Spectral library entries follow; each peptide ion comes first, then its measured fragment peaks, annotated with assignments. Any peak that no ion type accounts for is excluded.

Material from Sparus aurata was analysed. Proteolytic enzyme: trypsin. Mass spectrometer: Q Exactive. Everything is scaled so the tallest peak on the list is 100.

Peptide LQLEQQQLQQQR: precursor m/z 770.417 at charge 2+
214.155	41	a2
242.149	84	b2
303.177	86	y2
559.292	66	y4
928.492	100	y7
1039.519	54	y8-NH3
1056.546	80	y8
1185.594	42	y9
Estimated probability: 0.99

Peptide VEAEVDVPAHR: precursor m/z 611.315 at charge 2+
102.055	74	imm E
110.072	100	imm H
175.119	98	y1
201.123	72	a2
229.118	81	b2
300.154	38	b3
480.266	100	y4
579.336	87	y5
694.362	44	y6
993.504	33	y9
Estimated probability: 0.99